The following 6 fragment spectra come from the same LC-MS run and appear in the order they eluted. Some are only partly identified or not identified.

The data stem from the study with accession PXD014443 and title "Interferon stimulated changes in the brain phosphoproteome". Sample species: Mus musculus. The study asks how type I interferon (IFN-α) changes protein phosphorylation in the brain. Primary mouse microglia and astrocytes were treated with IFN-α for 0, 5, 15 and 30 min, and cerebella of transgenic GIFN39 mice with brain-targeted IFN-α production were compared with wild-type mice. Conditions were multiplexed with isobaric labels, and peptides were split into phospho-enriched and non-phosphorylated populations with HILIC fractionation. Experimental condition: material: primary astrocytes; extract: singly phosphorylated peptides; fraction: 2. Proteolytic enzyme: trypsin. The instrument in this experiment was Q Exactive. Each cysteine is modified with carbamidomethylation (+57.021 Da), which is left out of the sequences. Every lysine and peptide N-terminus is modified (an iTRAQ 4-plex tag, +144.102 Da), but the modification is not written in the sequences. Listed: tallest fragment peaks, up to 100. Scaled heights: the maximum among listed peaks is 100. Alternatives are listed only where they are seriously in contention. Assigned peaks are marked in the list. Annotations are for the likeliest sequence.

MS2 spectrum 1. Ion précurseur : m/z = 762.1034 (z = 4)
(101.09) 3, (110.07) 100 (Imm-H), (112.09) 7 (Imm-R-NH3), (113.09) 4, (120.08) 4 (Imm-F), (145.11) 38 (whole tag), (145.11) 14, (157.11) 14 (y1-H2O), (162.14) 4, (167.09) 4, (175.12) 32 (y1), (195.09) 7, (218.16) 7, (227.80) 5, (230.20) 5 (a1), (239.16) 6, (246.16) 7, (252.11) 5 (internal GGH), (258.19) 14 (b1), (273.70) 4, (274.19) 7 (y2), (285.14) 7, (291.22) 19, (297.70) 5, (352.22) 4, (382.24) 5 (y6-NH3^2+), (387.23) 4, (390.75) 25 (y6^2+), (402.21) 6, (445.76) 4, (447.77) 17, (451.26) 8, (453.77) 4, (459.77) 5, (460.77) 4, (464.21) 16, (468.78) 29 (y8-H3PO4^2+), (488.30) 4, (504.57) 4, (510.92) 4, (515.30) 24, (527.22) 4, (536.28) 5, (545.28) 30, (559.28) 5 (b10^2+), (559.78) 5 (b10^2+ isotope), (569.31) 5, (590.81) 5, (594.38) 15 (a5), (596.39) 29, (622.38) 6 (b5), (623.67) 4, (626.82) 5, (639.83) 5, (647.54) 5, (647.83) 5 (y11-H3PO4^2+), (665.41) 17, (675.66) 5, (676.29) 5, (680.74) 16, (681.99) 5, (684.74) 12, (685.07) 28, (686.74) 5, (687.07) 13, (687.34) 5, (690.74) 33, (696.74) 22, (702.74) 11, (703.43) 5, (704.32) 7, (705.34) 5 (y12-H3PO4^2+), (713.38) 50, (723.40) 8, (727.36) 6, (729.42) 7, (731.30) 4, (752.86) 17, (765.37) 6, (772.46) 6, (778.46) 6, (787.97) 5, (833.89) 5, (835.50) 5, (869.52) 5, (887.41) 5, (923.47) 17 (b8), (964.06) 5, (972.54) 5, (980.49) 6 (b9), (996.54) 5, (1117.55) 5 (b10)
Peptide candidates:
1. LLGGHGEDGHFHHDDQDSS[Phospho]PPRRVR (75%)
2. LLGGHGEDGHFHHDDQDS[Phospho]SPPRRVR (15%)
The site of the modification is ambiguous.
Measured neutral mass: 3044.384 Da

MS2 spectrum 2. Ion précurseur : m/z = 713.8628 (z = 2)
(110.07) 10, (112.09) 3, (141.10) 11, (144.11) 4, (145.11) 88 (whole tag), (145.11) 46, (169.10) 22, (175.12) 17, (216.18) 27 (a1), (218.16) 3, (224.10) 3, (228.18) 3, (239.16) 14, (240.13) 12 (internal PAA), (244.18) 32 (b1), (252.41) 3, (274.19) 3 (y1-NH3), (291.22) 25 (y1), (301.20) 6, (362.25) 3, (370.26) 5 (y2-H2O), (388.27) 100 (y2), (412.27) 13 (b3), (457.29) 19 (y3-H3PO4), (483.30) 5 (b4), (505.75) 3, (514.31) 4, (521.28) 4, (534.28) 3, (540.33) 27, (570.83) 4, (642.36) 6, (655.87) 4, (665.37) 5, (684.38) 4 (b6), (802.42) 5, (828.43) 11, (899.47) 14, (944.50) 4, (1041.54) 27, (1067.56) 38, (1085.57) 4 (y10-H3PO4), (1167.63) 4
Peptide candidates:
1. VPAASNSTS[Phospho]PK (95%)
PTMs: phosphorylation on S9
Calculated monoisotopic mass: 1425.7108 Da
Matched intensity: 52%
Measured neutral mass: 1425.711 Da

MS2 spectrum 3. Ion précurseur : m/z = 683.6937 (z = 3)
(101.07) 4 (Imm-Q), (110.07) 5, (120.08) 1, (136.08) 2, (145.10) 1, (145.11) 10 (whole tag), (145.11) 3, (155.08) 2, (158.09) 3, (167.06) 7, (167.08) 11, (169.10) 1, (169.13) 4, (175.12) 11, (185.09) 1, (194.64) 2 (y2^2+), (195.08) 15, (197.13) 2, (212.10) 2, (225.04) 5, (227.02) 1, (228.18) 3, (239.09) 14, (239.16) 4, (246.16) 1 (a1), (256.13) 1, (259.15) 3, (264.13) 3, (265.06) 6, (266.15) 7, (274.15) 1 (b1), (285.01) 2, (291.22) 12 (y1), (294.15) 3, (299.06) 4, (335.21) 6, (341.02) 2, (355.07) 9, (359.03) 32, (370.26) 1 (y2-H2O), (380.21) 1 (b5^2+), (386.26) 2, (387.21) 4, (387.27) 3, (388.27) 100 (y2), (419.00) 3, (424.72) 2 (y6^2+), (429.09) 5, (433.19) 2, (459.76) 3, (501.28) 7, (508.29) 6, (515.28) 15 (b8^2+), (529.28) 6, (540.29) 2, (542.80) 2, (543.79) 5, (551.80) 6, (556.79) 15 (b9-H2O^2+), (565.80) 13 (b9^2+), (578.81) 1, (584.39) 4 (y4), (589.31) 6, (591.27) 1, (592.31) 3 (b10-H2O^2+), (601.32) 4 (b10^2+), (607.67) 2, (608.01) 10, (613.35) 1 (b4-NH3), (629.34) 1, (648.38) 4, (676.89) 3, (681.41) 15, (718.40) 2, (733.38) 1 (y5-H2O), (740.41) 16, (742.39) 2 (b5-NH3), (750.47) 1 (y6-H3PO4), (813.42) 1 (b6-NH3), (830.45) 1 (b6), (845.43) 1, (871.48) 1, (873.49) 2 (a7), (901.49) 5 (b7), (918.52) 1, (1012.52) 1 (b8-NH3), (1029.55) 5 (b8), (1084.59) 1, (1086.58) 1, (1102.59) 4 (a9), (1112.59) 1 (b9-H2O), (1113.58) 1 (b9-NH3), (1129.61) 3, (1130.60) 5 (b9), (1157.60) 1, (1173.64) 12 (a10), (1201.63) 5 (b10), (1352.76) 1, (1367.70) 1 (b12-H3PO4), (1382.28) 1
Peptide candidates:
1. ESLREAAQTAPS[Phospho]PVPK (99%)
PTMs: phosphorylation on S12
Calculated monoisotopic mass: 2048.0547 Da
Matched intensity: 44%
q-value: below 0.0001
Measured neutral mass: 2048.059 Da

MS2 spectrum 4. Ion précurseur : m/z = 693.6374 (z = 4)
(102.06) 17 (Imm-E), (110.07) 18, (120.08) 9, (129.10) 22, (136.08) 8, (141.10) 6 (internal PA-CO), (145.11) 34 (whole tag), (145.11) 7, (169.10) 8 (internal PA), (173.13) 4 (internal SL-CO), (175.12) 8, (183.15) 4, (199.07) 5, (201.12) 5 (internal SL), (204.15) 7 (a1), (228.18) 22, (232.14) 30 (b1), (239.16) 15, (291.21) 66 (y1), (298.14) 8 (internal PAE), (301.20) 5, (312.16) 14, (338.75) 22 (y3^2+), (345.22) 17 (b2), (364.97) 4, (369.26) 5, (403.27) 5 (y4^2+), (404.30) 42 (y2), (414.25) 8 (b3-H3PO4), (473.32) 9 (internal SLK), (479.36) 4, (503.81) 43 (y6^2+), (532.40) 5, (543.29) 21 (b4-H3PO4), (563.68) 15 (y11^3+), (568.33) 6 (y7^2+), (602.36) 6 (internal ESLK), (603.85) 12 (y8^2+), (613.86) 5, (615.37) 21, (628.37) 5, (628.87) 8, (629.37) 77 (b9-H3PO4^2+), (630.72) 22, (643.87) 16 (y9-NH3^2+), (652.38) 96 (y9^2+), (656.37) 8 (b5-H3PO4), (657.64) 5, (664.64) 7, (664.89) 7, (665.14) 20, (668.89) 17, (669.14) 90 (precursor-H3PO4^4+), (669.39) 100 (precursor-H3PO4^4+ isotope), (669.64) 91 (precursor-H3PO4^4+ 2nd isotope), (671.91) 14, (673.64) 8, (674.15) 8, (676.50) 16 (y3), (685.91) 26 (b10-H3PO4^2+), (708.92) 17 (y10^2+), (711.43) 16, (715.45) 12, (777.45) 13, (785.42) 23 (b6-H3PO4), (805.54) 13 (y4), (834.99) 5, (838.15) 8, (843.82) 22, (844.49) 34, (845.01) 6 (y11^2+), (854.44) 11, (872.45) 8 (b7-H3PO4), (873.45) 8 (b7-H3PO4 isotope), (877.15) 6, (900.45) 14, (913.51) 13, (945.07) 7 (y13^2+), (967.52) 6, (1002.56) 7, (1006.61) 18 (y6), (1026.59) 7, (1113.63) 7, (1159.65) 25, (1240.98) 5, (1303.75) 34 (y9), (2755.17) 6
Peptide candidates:
1. SLS[Phospho]ELESLKLPAESNEKIK (99%)
PTMs: phosphorylation on S3
Calculated monoisotopic mass: 2770.5216 Da
Matched intensity: 67%
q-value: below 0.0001
Measured neutral mass: 2770.520 Da

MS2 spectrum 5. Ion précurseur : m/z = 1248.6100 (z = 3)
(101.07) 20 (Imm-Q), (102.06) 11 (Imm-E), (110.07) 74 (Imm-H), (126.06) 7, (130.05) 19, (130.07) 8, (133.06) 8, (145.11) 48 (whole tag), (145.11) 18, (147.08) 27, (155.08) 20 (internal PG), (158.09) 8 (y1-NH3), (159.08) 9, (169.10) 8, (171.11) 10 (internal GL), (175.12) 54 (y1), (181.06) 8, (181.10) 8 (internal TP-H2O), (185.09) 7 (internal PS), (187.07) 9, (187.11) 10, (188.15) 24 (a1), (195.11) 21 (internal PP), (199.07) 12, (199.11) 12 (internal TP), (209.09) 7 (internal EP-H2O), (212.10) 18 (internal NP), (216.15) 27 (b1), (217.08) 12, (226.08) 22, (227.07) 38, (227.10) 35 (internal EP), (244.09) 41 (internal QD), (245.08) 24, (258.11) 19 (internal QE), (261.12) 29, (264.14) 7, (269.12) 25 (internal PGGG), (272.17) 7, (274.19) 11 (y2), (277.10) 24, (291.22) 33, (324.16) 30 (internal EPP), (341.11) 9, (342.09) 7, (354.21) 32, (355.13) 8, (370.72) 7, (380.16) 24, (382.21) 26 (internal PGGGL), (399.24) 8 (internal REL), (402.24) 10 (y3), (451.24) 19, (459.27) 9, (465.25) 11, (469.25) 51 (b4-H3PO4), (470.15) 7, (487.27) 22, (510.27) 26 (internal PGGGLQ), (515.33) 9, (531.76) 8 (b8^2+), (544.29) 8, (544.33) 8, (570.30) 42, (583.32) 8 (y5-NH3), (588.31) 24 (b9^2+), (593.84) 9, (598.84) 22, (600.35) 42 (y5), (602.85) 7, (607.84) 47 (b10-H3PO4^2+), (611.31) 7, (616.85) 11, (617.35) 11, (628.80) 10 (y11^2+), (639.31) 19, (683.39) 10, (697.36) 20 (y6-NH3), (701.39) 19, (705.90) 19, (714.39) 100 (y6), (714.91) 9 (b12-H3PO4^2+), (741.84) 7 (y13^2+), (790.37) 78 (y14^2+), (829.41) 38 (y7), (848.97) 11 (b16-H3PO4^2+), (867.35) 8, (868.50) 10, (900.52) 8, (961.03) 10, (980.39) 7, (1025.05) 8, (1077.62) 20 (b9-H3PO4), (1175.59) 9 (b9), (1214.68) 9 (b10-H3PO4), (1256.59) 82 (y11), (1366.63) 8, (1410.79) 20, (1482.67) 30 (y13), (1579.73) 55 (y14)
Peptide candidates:
1. APSS[Phospho]PRELLHITPGGGLQEPPEPSQDDNPTQVR (85%)
2. APS[Phospho]SPRELLHITPGGGLQEPPEPSQDDNPTQVR (15%)
The site of the modification is ambiguous.
PTMs: phosphorylation on S4
Calculated monoisotopic mass: 3742.8074 Da
Matched intensity: 62%
Measured neutral mass: 3742.808 Da

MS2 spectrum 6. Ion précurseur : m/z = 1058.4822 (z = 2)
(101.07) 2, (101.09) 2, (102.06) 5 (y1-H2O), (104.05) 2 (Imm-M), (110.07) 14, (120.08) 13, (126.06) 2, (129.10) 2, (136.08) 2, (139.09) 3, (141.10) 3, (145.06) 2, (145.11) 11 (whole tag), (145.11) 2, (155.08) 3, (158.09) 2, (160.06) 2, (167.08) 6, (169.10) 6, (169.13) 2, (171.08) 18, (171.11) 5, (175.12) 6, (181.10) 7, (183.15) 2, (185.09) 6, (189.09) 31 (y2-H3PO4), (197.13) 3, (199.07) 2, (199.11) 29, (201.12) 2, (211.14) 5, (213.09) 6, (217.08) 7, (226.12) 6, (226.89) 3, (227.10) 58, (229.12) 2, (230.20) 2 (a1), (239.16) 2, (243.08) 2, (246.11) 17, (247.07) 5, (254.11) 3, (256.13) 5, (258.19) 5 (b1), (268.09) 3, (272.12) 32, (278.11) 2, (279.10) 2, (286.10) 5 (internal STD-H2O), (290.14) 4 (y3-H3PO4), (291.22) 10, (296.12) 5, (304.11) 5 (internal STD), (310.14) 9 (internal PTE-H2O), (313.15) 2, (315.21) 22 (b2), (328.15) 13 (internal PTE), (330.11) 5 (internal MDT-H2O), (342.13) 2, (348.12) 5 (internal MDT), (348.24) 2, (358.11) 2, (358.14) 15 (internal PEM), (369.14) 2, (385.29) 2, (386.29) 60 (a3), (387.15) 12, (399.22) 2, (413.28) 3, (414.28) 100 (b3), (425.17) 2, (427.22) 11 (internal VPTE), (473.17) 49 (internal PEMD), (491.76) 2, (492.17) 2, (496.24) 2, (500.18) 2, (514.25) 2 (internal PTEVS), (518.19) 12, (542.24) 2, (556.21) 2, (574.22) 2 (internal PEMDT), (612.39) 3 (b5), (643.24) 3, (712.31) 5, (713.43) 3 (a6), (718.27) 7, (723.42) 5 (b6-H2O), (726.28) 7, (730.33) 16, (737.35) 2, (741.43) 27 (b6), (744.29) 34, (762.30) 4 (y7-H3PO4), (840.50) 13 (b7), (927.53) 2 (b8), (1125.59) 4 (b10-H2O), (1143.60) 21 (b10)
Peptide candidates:
1. LGVPTEVSTDIPEMDTS[Phospho]T (50%)
2. LGVPTEVSTDIPEMDTST[Phospho] (30%)
3. LGVPTEVSTDIPEMDT[Phospho]ST (20%)
The site of the modification is ambiguous.
Measured neutral mass: 2114.950 Da